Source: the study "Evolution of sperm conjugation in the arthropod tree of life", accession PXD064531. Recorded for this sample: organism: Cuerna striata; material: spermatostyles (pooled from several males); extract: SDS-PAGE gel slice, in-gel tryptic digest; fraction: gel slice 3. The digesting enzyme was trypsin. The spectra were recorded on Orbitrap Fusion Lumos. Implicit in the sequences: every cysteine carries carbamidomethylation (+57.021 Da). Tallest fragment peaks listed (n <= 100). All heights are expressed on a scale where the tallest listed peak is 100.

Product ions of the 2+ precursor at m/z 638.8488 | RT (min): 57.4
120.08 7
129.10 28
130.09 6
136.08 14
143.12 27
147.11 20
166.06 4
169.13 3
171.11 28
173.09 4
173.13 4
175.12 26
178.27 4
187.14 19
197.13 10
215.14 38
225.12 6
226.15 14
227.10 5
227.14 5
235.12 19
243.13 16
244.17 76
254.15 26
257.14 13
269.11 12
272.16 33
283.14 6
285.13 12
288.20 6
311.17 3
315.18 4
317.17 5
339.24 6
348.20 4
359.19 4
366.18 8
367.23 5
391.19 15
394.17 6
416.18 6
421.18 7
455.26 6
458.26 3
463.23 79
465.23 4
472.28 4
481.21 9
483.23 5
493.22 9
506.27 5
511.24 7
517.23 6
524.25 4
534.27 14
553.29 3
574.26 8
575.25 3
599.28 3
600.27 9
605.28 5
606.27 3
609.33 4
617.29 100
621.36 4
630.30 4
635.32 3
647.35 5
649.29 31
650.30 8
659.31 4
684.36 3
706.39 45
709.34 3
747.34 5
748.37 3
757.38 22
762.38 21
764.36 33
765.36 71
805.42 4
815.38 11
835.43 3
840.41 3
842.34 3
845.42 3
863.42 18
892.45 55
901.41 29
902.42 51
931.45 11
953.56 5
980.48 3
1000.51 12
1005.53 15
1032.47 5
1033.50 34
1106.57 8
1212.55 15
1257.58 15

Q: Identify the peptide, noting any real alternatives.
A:
1) GLTIGEPHIDPK: firm

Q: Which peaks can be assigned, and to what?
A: 147.11 y(1), 244.17 y(2), 359.19 y(3), 472.28 y(4), 609.33 y(5), 706.39 y(6), 835.43 y(7), 892.45 y(8), 1005.53 y(9), 1106.57 y(10), 171.11 b(2), 272.16 b(3), 805.42 b(8), 129.10 y(1)-H2O, 130.09 y(1)-NH3, 226.15 y(2)-H2O, 227.14 y(2)-NH3, 254.15 b(3)-H2O, 367.23 b(4)-H2O, 553.29 b(6)-H2O, 143.12 a(2), 348.20 int(PHI), 366.18 int(HID), 421.18 int(GEPH), 463.23 int(PHID)
Another precursor seems to contribute: ELMHFPESER/2 at m/z 637.80, with 175.12 y(1), 243.13 b(2), 391.19 y(3), 511.24 b(4), 617.29 y(5), 764.36 y(6), 901.41 y(7)